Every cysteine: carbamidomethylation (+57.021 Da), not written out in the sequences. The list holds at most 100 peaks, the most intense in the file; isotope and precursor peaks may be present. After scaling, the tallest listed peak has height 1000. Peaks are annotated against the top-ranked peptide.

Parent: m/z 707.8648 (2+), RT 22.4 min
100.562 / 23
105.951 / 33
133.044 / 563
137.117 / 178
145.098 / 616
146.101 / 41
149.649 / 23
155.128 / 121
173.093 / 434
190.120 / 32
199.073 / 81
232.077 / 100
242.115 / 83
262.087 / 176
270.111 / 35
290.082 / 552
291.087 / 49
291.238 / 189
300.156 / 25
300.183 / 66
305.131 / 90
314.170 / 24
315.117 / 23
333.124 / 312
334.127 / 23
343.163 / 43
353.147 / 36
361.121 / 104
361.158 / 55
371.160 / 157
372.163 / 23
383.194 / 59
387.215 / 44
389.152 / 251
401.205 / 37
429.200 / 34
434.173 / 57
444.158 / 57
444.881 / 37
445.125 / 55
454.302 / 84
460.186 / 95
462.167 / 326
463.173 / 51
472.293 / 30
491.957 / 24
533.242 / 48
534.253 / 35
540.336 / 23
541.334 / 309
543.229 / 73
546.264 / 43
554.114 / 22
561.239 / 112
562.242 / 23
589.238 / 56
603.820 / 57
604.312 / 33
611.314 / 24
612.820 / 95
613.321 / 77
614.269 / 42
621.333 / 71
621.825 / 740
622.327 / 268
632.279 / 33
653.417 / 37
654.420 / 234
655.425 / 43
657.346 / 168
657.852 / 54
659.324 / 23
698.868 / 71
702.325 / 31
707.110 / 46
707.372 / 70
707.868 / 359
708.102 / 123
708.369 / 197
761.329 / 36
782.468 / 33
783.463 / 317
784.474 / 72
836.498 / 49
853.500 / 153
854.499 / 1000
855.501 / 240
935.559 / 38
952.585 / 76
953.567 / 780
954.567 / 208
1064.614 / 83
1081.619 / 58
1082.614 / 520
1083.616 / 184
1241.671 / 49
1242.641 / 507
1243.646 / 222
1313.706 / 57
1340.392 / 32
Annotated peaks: imm. C(cam) = 133.044; y1-H2O+ = 137.117; a2+ = 145.098; a2+ isotope = 146.101; y1+ = 155.128; b2+ = 173.093; int(AC) = 232.077; int(CE-CO) = 262.087; int(CE) = 290.082; int(CE) isotope = 291.087; y2+ = 291.238; int(EVA) = 300.156; int(YK(+8.01)) = 300.183; a3+ = 305.131; int(AEI) = 314.170; b3-H2O+ = 315.117; b3+ = 333.124; b3+ isotope = 334.127; int(ACE) = 361.121; int(SYK(+8.01)) = 387.215; int(CEV) = 389.152; int(AEIS) = 401.205; int(EVAE) = 429.200; a4+ = 434.173; b4-H2O+ = 444.158; y3+ = 454.302; int(ACEV) = 460.186; b4+ = 462.167; b4+ isotope = 463.173; a5+ = 533.242; a5+ isotope = 534.253; y4+ = 541.334; b5-H2O+ = 543.229; b5+ = 561.239; b5+ isotope = 562.242; y10-H2O++ = 612.820; y10-H2O++ isotope = 613.321; b6-H2O+ = 614.269; y10++ = 621.825; y10++ isotope = 622.327; b6+ = 632.279; y5+ = 654.420; y5+ isotope = 655.425; y11++ = 657.346; y11++ isotope = 657.852; parent-H2O++ = 698.868; parent++ = 707.868; parent++ isotope = 708.369; y6+ = 783.463; y6+ isotope = 784.474; y7-H2O+ = 836.498; y7+ = 854.499; y7+ isotope = 855.501; y8-H2O+ = 935.559; y8+ = 953.567; y8+ isotope = 954.567; y9-H2O+ = 1064.614; y9+ = 1082.614; y9+ isotope = 1083.616; y10+ = 1242.641; y10+ isotope = 1243.646
Best candidate: TACEVAEISYK(+8.01)K(+8.01)
Confidence: very high, 99%
Mods: a heavy SILAC label on K11 and a heavy SILAC label on K12
Molecular formula: C48[13C]12H99N11[15N]4O21S
Calculated monoisotopic mass: 1413.7145 Da
Precursor mass error: +0.4 ppm
Explained intensity: 86%
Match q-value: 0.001
From protein: cAMP-activated global transcriptional regulator CRP (crp, P0ACK0)
Position in protein: 91-102
Measured neutral mass: 1413.715 Da

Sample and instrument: In terms of species, the sample is from Escherichia coli. Peptides were produced with trypsin as the protease. Fragment spectra were generated by HCD and measured on LTQ Orbitrap Elite.